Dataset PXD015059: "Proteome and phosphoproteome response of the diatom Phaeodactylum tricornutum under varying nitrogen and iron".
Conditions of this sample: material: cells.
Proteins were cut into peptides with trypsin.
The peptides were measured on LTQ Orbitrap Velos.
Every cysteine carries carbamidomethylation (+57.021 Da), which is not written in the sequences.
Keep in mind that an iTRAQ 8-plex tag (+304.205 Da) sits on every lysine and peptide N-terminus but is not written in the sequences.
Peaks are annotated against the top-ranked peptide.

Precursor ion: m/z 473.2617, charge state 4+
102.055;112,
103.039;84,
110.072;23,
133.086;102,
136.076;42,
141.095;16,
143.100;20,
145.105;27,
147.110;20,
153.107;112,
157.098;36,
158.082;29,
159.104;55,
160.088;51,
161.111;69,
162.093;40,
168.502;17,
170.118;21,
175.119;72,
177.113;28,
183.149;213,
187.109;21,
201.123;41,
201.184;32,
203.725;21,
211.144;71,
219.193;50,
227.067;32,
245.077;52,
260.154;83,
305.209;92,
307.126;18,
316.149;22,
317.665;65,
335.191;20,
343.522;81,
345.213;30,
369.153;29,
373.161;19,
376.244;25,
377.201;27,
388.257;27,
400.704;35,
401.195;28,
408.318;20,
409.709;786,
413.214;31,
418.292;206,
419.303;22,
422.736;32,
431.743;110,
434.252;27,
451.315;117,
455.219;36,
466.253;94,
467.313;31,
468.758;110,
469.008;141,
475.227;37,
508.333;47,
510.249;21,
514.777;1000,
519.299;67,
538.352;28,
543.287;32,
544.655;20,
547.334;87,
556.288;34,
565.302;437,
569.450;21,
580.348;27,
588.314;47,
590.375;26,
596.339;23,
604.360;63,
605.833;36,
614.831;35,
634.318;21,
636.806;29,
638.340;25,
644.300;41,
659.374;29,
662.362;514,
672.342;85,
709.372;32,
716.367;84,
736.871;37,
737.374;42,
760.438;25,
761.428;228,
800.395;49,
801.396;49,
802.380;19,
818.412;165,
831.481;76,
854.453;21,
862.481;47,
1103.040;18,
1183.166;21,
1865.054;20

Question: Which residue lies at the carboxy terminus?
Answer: It is arginine (R).

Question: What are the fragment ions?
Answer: imm. E = 102.055, y1 = 175.119, internal PI-CO = 183.149, internal VT = 201.123, internal PI = 211.144, internal ED-H2O = 227.067, internal ED = 245.077, y4++ = 260.154, internal DVT = 316.149, y5++ = 317.665, y9+++ = 343.522, y10+++ = 377.201, y7-H2O++ = 400.704, y7-NH3++ = 401.195, y7++ = 409.709, b1 = 418.292, y8++ = 466.253, precursor-H2O++++ = 468.758, precursor-NH3++++ = 469.008, y9++ = 514.777, y4 = 519.299, b2 = 547.334, y10-H2O++ = 556.288, y10++ = 565.302, y11-H2O++ = 605.833, y11++ = 614.831, y5 = 634.318, internal PSDSTR = 644.300, b3 = 662.362, y12++ = 672.342, y13++ = 736.871, y13++ iso1 = 737.374, b4 = 761.428, y7-H2O = 800.395, y7-NH3 = 801.396, y7 = 818.412, b5 = 862.481

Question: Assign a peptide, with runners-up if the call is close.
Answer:
1) IEDVTPIPSDSTRR: 99%

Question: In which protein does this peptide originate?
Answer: 40S ribosomal protein S14 (PHATRDRAFT_50886, B7FXK9), residues 123 to 136.